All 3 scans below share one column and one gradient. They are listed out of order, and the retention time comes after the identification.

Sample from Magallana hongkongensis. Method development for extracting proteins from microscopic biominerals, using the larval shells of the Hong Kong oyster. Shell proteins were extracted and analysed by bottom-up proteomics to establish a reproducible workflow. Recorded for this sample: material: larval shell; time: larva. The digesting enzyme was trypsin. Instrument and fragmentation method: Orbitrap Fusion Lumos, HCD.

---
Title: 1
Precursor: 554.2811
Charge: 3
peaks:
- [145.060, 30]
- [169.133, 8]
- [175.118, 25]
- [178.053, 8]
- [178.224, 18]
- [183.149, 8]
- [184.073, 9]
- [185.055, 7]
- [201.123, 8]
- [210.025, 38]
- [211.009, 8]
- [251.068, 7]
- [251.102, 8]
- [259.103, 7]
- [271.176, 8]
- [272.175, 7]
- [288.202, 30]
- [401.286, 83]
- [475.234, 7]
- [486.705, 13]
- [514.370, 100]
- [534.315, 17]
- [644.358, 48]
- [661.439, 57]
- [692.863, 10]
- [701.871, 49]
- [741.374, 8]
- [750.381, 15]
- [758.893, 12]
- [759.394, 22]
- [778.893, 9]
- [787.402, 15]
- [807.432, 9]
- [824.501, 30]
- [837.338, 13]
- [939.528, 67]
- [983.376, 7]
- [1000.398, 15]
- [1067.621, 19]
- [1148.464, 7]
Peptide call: SGNN(deam)GYKDYFLLLR [very high, 99%]
Peak labels: y4 (514.370), y3 (401.286), y7 (939.528), y5 (661.439), y11(2+) (701.871), y10(2+) (644.358), y6 (824.501), b2 (145.060), y2 (288.202), y1 (175.118), y12(2+) iso1 (759.394), y8 (1067.621), y8(2+) (534.315), y12-NH3(2+) (750.381), y13(2+) (787.402), b9 (1000.398), b8 (837.338), y12(2+) (758.893), y11-H2O(2+) (692.863), y13-NH3(2+) (778.893), y2-NH3 (271.176), b3 (259.103), b9-NH3 (983.376)
RT (min): 91.6

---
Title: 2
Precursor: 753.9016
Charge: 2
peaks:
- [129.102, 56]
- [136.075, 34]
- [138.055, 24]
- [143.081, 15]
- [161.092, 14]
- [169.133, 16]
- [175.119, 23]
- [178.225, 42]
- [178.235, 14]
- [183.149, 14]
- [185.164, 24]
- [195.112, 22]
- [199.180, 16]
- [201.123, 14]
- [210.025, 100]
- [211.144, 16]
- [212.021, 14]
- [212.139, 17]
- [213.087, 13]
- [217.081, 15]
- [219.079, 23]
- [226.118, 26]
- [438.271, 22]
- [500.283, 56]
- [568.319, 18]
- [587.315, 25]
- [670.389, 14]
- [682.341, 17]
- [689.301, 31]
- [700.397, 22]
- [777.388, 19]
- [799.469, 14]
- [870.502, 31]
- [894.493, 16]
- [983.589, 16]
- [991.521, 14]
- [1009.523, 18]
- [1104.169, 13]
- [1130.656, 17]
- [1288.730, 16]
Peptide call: AM(ox)SAFLAVLSPQQK [very high, 99%]
Peak labels: y1-H2O (129.102), y4 (500.283), y8 (870.502), y5 (587.315), b2 (219.079), y6 (700.397), y10 (1130.656), y12 (1288.730), y9 (983.589), y7 (799.469)
RT (min): 65.6

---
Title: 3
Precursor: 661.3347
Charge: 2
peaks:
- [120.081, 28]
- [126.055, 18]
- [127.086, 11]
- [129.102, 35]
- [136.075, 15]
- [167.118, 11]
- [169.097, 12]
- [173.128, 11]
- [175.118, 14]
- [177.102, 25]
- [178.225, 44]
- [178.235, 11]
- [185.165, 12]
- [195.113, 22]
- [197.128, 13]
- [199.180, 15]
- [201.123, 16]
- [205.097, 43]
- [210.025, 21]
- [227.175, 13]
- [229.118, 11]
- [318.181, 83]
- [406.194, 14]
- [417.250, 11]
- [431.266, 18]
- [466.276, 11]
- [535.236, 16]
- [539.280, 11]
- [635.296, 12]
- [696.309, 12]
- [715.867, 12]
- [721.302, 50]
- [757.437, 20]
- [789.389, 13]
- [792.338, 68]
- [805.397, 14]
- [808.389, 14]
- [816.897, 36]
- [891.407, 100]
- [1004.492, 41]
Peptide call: GFLIVAGEEGSKD [very high, 99%]
Peak labels: y9 (891.407), b3 (318.181), y8 (792.338), y7 (721.302), b2 (205.097), y10 (1004.492), imm. F (120.081), a2 (177.102), b4 (431.266), y5 (535.236), internal-LI-CO (199.180), y4 (406.194), internal-LI (227.175)
RT (min): 52.1